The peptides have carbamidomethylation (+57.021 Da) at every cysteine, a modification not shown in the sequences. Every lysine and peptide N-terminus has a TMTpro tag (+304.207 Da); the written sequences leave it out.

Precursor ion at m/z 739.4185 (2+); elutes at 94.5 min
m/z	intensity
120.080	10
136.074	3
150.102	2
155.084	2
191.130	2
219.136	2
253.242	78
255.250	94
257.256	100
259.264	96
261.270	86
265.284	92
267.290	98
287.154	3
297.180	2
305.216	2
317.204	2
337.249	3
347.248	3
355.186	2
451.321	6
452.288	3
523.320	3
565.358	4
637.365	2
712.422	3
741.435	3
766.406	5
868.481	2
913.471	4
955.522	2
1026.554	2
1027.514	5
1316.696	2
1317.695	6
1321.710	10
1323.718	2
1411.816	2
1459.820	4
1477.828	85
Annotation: 451.321 is y1, 565.358 is y2, 712.422 is y3, 955.522 is y5, 1026.554 is y6, 452.288 is b1, 523.320 is b2, 637.365 is b3, 766.406 is b4, 913.471 is b5, 1027.514 is b6, 1477.828 is prec, 120.080 is immonium F, 305.216 is intact tag
Suggested sequence: FANEFNK [fairly high]
Modifications: only the fixed ones
Chemical formula: C56[13C]14H106N12[15N]4O18
Error: +0.2 ppm
Intensity explained: 16%
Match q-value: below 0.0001
Protein: Biphenyl hydrolase like (Bphl, G3IEG5)
Residues: 278-284
Protein's organism: Cricetulus griseus
Observed mass: 1476.822 Da
Stretches of unproven order: none

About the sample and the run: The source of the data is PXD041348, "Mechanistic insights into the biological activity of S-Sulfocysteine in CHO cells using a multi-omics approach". Sample from Cricetulus griseus. Recorded for this sample: run type: fraction series; strain: CHO-K1 GS; material: cells; extract: tryptic peptides, high pH reversed-phase fraction; fraction: fraction 3. Proteins were proteolysed with trypsin. Source instrument: timsTOF Pro.